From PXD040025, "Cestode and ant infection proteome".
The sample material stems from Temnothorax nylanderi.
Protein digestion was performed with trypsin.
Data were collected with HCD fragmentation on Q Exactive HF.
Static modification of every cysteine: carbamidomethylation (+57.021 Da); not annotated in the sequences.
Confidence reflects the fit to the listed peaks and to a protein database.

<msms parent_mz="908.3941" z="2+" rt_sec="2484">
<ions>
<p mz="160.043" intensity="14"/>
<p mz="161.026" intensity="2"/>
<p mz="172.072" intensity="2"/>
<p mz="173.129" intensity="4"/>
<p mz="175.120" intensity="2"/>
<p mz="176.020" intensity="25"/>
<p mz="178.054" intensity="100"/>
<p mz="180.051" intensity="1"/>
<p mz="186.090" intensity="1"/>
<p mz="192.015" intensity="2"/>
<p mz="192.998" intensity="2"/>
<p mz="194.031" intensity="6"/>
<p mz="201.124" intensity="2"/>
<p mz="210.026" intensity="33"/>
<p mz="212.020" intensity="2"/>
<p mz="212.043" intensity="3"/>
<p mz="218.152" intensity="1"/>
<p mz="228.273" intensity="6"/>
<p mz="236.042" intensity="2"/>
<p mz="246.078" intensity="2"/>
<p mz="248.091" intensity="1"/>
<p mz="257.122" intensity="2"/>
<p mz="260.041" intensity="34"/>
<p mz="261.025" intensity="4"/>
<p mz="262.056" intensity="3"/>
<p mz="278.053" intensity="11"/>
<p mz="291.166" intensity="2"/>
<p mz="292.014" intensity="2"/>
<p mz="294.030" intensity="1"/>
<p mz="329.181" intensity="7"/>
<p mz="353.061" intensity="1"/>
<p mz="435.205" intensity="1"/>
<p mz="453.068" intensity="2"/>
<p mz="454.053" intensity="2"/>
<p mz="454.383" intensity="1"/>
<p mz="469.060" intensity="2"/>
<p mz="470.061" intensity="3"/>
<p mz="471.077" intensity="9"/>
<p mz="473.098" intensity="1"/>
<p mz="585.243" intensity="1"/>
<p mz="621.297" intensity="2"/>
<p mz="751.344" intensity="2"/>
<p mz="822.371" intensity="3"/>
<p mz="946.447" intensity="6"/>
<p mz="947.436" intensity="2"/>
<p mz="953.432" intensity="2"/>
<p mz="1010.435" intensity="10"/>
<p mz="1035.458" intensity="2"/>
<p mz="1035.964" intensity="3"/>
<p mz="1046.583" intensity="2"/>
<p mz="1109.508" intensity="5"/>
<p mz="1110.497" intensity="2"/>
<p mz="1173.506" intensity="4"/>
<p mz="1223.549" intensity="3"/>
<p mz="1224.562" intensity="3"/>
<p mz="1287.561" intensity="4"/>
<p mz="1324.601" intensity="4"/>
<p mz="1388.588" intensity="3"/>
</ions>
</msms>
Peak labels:
175.120 → y1
751.344 → y6
822.371 → y7
953.432 → y8
1010.435 → y9
1173.506 → y10
1287.561 → y11
1388.588 → y12
172.072 → b2
946.447 → y9-CH4SO
1109.508 → y10-CH4SO
1223.549 → y11-CH4SO
1324.601 → y12-CH4SO
1224.562 → y11-CH4SO iso1
Possible identities:
* GNAGQTNYGMANSVM(ox)ER | 0.50
* GNAGQTNYGM(ox)ANSVMER | 0.40
The fragments leave the site open.